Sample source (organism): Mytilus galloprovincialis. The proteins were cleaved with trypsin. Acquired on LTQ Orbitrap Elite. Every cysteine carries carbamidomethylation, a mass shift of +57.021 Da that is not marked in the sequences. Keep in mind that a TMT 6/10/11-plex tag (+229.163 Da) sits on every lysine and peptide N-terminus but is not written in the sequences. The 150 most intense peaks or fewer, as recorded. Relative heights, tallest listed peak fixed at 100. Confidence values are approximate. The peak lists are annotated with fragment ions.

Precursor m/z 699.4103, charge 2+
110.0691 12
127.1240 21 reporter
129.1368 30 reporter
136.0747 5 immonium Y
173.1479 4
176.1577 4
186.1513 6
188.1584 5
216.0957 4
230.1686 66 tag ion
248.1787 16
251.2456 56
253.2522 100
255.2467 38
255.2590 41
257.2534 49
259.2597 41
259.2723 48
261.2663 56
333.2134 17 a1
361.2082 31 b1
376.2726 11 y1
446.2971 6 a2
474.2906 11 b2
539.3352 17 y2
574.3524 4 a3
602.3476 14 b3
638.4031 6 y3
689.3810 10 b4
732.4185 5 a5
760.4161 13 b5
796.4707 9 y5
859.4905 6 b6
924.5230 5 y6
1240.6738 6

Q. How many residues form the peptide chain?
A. 8 residues long.

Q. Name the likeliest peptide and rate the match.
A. MIQSAVYK
P(correct): 99%
Close rivals: none

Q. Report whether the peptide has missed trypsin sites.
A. None were missed.

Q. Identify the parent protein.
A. Signal recognition particle 54 kDa protein (MGAL_10B023457, A0A8B6CYN1), residues 96 to 103; number of other genes with the same peptide: 1.

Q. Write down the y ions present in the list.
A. y1, y2, y3, y5 and y6.

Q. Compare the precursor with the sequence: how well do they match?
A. The theoretical value, m/z 699.4150, yields a relative error of -6.7 ppm.